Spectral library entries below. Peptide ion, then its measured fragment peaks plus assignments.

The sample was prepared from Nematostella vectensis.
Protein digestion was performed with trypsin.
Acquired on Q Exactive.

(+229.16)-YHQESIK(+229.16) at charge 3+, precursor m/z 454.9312
101.0710 568 Imm-Q
102.0549 74 Imm-E
110.0712 553 Imm-H
120.0805 45
173.1279 81
173.1489 32
175.1184 97
175.1556 44
195.0760 36
212.1024 38
219.1530 31
221.1595 31
230.1128 47 int QE-28
230.1695 465 cleaved tag
240.0970 42 int QE-18
247.1959 28
258.1075 42 int QE
273.6603 20
281.0970 22
301.2062 47
327.1289 41 int QES-18
345.1389 20 int QES
359.2476 21 y1-17
365.2372 165 a1
375.2717 41
376.2745 881 y1
392.2289 22
393.2321 609 b1
399.2376 28
448.2740 31
464.2690 61
486.3016 23
489.3585 293 y2
502.2959 826 a2
510.3135 25
529.2862 22
530.2906 999 b2
547.3169 575
558.3799 27 y3-18
575.3859 21
576.3897 551 y3
582.3080 28
630.3540 155 a3
634.3730 46
641.3187 27 b3-17
658.3486 486 b3
687.4214 87 y4-18
705.4319 208 y4
742.3699 178
752.3802 23
759.3961 70 a4
770.3641 95 b4-17
787.3915 194 b4
815.4796 81 y5-18
816.4630 69 y5-17
829.4019 56
833.4901 29 y5
839.3856 49
856.4132 100 b5-18
874.4232 80 b5
908.5305 62
935.5123 41
1327.7399 47
1345.7482 106
Probability correct: 0.99

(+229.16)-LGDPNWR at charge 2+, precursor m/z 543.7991
110.0712 23
112.0868 28 Imm-R-17
115.0863 13
116.0704 15
136.0751 12
158.0914 49 y1-17
159.0911 121 Imm-W
175.1183 193 y1
176.1590 19
188.1589 22
212.1021 70 int PN
229.1077 12
230.1693 208 cleaved tag
299.1491 13
301.1646 11
315.2581 49 a1
327.1439 26
343.2529 67 b1
344.1705 60
353.1592 11
359.2121 10
361.1967 35 y2
376.2744 11
381.1544 14
398.1810 29 int PNW
400.2743 59 b2
417.3007 24
425.2247 12
430.2486 26
441.1862 12
443.3163 79
458.2130 30 y3-17
512.2591 12
515.3010 719 b3
538.2385 24
554.2829 15 y4-18
555.2654 89 y4-17
572.2917 999 y4
612.3544 11 b4
698.4009 26 a5
726.3953 106 b5
744.3385 21 y6
857.4222 14
884.4781 20
928.4592 28
929.4575 102
Probability correct: 0.99

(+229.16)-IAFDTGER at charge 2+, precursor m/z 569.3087
102.0548 130 Imm-E
110.0711 266
112.0867 113 Imm-R-17
113.0706 31
115.0864 61
116.0703 86
120.0804 77 Imm-F
136.0751 135
140.0462 56
157.1077 28 y1-18
158.0916 173 y1-17
175.1181 740 y1
176.1587 110
187.0706 48 int GE
188.1586 108
199.0702 36
209.1387 29
210.1300 91
226.1174 32
230.1690 813 cleaved tag
237.1333 28
248.1795 87
269.1234 61
287.1338 49 y2-17
288.1171 33 int TGE
315.2578 216 a1
326.1442 74
343.2526 263 b1
344.1546 63 y3-17
361.1808 28 y3
376.2735 73
380.2132 47
390.1988 38
414.2893 222 b2
418.2029 55
444.2190 28 y4-18
445.2023 70 y4-17
454.2237 30
461.2726 55
462.2287 999 y4
473.2545 29
489.2664 107
515.2906 55
515.6230 27
533.3622 35 a3
547.2925 30
560.2994 91 precursor-18^2
561.3577 146 b3
577.2556 39 y5
578.3828 26
604.3984 26
676.3830 717 b4
724.3215 42 y6
777.4283 78 b5
795.3597 243 y7
834.4508 153 b6
908.4401 92
935.5001 55 a7
936.4464 28
962.4536 116
963.4993 91 b7
967.4736 57
979.4773 207
980.4765 682
Probability correct: 0.99

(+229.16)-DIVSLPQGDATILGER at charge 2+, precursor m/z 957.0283
110.0710 100
112.0867 50 Imm-R-17
115.0863 42
120.0797 63
136.0751 42
140.0464 100
158.0916 54 y1-17
158.1355 34
175.1182 463 y1
176.1588 128
188.1587 73
226.1172 72 int PQ
230.1691 503 cleaved tag
248.1800 42
273.2109 114
307.1040 44
344.1548 52 y3-17
345.1955 999 b1
361.1812 93 y3
376.2742 83
398.1656 129 int PQGD
428.2845 288
430.2828 357 a2
434.2914 219
457.2400 61 y4-17
458.2790 638 b2
474.2649 70 y4
490.3171 37
507.2559 44
529.3514 99 a3
552.2381 60
557.3475 549 b3
587.2710 51
589.3857 36
616.3828 65 a4
626.3677 304 b4-18
644.3787 703 b4
688.3961 42 y6
711.4536 49
716.8793 41
729.4671 134 a5
739.4517 278 b5-18
757.4625 398 b5
759.4321 567 y7
925.4963 37
931.4816 70 y9
1059.5408 39 y10
1138.5760 49 y11-18
1154.6219 64 b9
1156.5900 667 y11
1269.6708 71 y12
1270.6777 149
1326.7053 40 b11
1357.7097 443
1433.7545 98
1455.7751 85 y14
1456.7791 239
1568.8557 77 y15
1569.8636 203
1684.8904 64
1738.9031 66
1755.9221 243
1870.0243 45
1896.0370 159
Probability correct: 0.99

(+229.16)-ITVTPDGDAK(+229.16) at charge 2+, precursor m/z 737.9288
110.0713 476
140.0463 52
158.1354 45
175.1185 33
176.1591 200
188.1590 98
201.1228 28 int TV
229.1658 37
230.1694 999 cleaved tag
248.1801 29
287.1901 44
315.2583 255 a1
343.2530 380 b1
376.2746 264 y1
400.2742 56
400.3112 28
426.2888 34 b2-18
433.2959 441
444.3005 312 b2
447.3113 630 y2
473.3260 35
497.3282 35
499.3421 57
515.3741 102 a3
525.3585 66 b3-18
543.3685 267 b3
554.3474 79
562.3362 34 y3
570.3540 554
600.3902 56
609.3308 30
616.4225 52 a4
619.3588 310 y4
626.4035 31 b4-18
644.4156 346 b4
657.1024 43
664.3749 49
666.3898 65
674.3093 46
715.9144 99
728.9208 72 precursor-18^2
734.3842 46 y5
740.4592 142
792.9232 39
800.4140 203
821.4377 29
831.4379 518 y6
855.4872 69
856.4943 145 b6
857.4333 42
871.9568 37
885.9546 54
888.4584 47
932.4853 201 y7
971.4942 29
1014.5247 52 y8-17
1028.5438 195 b8
1031.5546 89 y8
1086.5210 38
1132.6002 232 y9
1245.6831 68
1299.7092 58
1316.7273 105
1317.7225 300
Probability correct: 0.99

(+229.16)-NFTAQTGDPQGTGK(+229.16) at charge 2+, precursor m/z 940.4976
100.1032 15
140.0466 40
158.1354 16
175.1184 15
176.1591 72
188.1590 52
226.1177 20 int PQ
229.1662 15
230.1694 422 cleaved tag
247.1964 18
316.2173 50 a1
344.2119 223 b1
376.2745 68 y1
433.2958 124 y2
463.2853 95 a2
491.2801 152 b2
534.3433 64 y3
548.3018 34
564.3322 27 a3
574.3178 23 b3-18
591.3651 157 y4
592.3271 166 b3
619.3380 14
635.3690 37 a4
645.3528 22 b4-18
658.3503 22
659.3464 76
663.3635 143 b4
680.3902 34
702.3967 14 y5-17
719.4221 25 y5
729.4035 14
763.4268 44 a5
772.4459 14
774.3948 13 b5-17
781.4384 26
791.4217 154 b5
798.4639 42 y6-18
815.4725 23
816.4741 999 y6
848.4462 14
864.4753 21 a6
892.4707 68 b6
913.4879 12 y7-18
949.4895 33 b7
988.5227 63 y8
992.5277 14
1020.4945 21
1046.5061 30 b8-18
1047.4908 64 b8-17
1064.5177 531 b8
1089.5713 68 y9
1217.6271 27 y10
1288.6647 45 y11
1289.6317 26 b10
1389.7111 34 y12
1536.7837 24 y13
1650.8193 17
1704.8354 27
1721.8558 28
1722.8568 118
1817.9481 16
1835.9587 30
1861.9816 68
Probability correct: 0.99